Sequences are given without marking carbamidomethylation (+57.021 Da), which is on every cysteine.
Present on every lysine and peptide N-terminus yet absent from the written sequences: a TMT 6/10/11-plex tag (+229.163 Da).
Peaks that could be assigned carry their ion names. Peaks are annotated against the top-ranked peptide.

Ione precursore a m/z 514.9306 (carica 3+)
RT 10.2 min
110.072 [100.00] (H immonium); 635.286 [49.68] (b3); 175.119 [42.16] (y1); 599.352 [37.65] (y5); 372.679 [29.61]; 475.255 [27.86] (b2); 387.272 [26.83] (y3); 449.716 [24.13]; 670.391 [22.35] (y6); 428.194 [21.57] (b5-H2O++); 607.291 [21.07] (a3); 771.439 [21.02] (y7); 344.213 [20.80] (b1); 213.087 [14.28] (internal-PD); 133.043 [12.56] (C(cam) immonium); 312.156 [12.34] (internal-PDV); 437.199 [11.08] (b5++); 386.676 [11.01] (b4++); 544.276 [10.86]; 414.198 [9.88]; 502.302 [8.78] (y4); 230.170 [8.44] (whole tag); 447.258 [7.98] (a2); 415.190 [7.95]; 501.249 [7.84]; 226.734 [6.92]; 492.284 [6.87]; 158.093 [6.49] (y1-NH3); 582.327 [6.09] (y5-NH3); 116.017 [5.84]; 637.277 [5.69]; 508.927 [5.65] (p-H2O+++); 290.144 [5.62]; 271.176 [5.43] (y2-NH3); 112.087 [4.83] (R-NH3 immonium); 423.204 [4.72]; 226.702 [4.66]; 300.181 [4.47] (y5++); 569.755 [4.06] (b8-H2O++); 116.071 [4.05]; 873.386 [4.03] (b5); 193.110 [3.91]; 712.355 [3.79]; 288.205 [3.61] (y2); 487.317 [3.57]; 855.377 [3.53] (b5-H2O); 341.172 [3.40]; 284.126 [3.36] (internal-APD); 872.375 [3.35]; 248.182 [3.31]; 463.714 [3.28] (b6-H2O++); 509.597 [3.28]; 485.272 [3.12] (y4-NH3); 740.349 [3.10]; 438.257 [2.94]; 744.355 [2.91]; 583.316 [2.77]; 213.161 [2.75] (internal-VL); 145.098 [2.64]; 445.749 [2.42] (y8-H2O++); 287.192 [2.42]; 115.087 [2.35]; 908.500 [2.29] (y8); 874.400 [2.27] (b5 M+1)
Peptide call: NMCHTAPDVLR [90%]
Modified residues: only the fixed ones | Elemental formula: C61[13C]4H108N19[15N]O19S2 | Calculated mass: 1541.7646 Da | Precursor error: +3.5 ppm | Intensity explained: 75% | Observed mass: 1541.770 Da | Order taken from the database: none

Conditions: Taxon: Arabidopsis thaliana. Whole 9-day-old seedlings treated 12 h with 5 µg/mL tunicamycin or untreated; urea lysis, TCA precipitation, trypsin digestion, TMT labelling, high-pH reverse-phase fractionation, nanoLC-MS/MS on Q Exactive Plus. Sample details: material: whole seedlings. The protein sample was treated with trypsin for digestion. Fragmentation = HCD.